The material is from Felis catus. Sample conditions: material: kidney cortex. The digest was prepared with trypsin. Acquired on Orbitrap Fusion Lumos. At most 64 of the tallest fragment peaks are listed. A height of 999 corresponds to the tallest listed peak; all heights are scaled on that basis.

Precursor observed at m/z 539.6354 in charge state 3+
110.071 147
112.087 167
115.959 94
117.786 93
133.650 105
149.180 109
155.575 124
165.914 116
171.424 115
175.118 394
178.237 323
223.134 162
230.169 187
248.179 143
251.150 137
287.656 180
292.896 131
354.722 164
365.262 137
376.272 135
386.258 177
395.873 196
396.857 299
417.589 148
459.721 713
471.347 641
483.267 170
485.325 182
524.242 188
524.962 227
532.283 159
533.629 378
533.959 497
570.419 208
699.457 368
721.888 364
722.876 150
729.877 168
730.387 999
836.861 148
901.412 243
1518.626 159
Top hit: IK(tmt)VENTEENRR, 0.99
Modified residues: a TMT 6/10/11-plex tag on K2; Molecular formula: C64[13C]4H118N21[15N]O23; Calculated mass: 1615.8845 Da; Matched intensity: 47%; Cleavages seen: 6 of 10; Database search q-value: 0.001; Protein: Fructose-bisphosphate aldolase (ALDOB, A0ABI7WN22); Organism: Felis catus; Residues the ladder does not order: I1-K2, N5-E7, N9-R10
Assignments: Imm-R-NH3 112.087, y1 175.118, y3(2+) 223.134, tag ion 230.169, y4(2+) 287.656, y7(2+) 459.721, b2 471.347, y8(2+) 524.242, parent-H2O(3+) 533.629, parent-NH3(3+) 533.959, b3 570.419, b4 699.457, b10(2+) 721.888, y7-NH3 901.412